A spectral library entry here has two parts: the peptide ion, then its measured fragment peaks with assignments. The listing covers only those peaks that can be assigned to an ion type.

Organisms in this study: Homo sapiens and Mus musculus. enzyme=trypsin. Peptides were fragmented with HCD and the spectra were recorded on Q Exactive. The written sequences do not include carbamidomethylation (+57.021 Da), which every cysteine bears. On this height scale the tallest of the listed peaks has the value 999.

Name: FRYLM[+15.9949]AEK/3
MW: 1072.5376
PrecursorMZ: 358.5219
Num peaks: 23
84.045 178 Imm-E-H2O
84.082 560 Imm-K-NH3
86.097 999 Imm-L/I
102.056 143 Imm-E
120.081 548 Imm-F
129.103 509 y1-H2O
130.087 238 y1-NH3
136.076 301 Imm-Y
147.113 338 y1
258.146 188 y2-H2O
276.156 83 y2
287.151 250 b2-NH3
304.179 296 b2
337.188 593 parent-CH4SO+++
347.193 207 y3
430.231 150 y4-CH4SO
431.743 98 y7-CH4SO++
439.247 90 a3
463.742 49 y7++
467.242 308 b3
494.228 113 y4
552.332 112 a4
580.326 235 b4
P(correct): 0.99

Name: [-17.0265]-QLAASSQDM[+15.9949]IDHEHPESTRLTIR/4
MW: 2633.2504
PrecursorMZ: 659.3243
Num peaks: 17
197.129 242 a2
268.166 387 a3
296.161 938 b3
339.204 163 a4
367.199 242 b4
536.812 518 y9++
605.342 336 y10++
617.651 164 y15+++
655.988 397 y16+++
698.675 219 y17+++
727.684 574 y18+++
738.392 611 y12++
756.697 999 y19+++
780.377 301 y20+++
795.907 387 y13++
852.450 217 y14++
983.477 167 y16++
P(correct): 0.99

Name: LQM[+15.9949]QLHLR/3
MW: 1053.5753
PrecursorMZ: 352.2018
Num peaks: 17
84.045 119 Imm-Q-NH3
86.097 999 Imm-L/I
101.072 79 Imm-Q
110.072 112 Imm-H
175.120 157 y1
213.136 40 y3++
242.151 35 b2
276.102 37 internal-QM[+15.9949]
288.204 165 y2
325.193 72 y5-NH3++
375.225 53 y6-CH4SO++
407.224 53 y6++
425.263 216 y3
462.745 103 y7-NH3++
538.349 119 y4
649.380 30 y5-NH3
666.405 108 y5
P(correct): 0.99

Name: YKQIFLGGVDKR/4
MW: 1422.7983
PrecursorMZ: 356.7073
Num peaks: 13
101.072 126 Imm-Q
120.081 999 Imm-F
136.076 369 Imm-Y
175.120 335 y1
287.670 122 y5++
292.166 110 b2
303.215 432 y2
316.181 425 y6++
372.722 175 y7++
418.242 194 y3
420.225 160 b3
574.332 92 y5
631.354 456 y6
P(correct): 0.99

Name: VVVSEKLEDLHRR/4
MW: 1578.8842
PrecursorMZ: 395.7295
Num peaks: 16
171.150 663 a2
175.120 255 y1
199.145 155 b2
291.186 353 y4++
413.223 59 y6++
428.235 260 y10+++
461.255 189 y11+++
469.762 274 y7++
525.300 57 y8-NH3++
533.812 348 y8++
581.368 82 y4
598.333 203 y9++
632.844 84 y10-H2O++
633.340 132 y10-NH3++
641.848 999 y10++
691.383 111 y11++
P(correct): 0.99

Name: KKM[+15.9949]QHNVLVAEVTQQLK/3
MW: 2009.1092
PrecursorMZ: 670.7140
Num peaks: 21
147.113 138 y1
201.087 109 internal-AE
230.114 96 internal-TQ
358.173 138 internal-TQQ
383.686 133 b6-NH3++
388.257 137 y3
392.201 259 b6++
433.224 216 b7-NH3++
441.735 741 b7++
489.767 172 b8-NH3++
498.278 718 b8++
516.316 199 y4
547.815 307 b9++
583.326 170 b10++
617.365 412 y5
647.854 170 b11++
716.431 404 y6
845.476 511 y7
916.512 999 y8
1015.582 655 y9
1128.670 326 y10
P(correct): 0.99